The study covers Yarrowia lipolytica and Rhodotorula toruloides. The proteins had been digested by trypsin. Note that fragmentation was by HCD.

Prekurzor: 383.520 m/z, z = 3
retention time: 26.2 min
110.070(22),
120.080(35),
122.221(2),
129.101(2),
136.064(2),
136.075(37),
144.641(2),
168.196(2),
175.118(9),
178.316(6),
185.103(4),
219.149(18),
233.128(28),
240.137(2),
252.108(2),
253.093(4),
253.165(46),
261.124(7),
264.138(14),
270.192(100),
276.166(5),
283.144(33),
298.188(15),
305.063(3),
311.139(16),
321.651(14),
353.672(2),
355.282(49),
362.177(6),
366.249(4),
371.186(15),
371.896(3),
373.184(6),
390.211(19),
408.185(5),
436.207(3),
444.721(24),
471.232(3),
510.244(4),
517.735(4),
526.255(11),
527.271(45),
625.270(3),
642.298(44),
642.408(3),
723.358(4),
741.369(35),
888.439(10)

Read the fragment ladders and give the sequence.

Precursor m/z = 383.520, charge = 3+, neutral mass = 1147.538 Da.

Start at 19.018 (water plus a proton) and follow the y series from the C-terminus:
y1 175.118: +156.100 = R
y2 276.166: +101.048 = T
y3 390.211: +114.045 = N
y4 527.271: +137.060 = H
y5 642.298: +115.027 = D
y6 741.369: +99.071 = V
y7 888.439: +147.070 = F
Difference between MH+ and the last y ion: 260.11 = possibly L/I + M(+15.99), or P + Y

b series, read from the N-terminus, beginning at a proton (1.007):
b2 261.124: +260.117 = possibly L/I + M(+15.99), or P + Y
b3 408.185: +147.061 = F

Putting the steps together: [gap 260.117]FVDHNTR. This is not a full sequence.

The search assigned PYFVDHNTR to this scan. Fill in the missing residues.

PY weighs 260.116, for the gap of 260.117.
Peptide mass: 1147.541 Da (calculated).

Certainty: almost certain, 99%
Marked peaks: y4 527.27; y5 642.30; imm Y 136.08; imm F 120.08; y6 741.37; int. YF-CO 283.14; a2 233.13; y7++ 444.72; imm H 110.07; y3 390.21; int. YF 311.14; y6++ 371.19; y4++ 264.14; y5++ 321.65; y8++ 526.26; y7 888.44; y1 175.12; b2 261.12; y6-H2O++ 362.18; y3-NH3 373.18; y2 276.17; b3 408.19; int. DH 253.09; y4-NH3 510.24; y8-NH3++ 517.74; y6-H2O 723.36; y5-NH3 625.27; y7-NH3++ 436.21; int. HN 252.11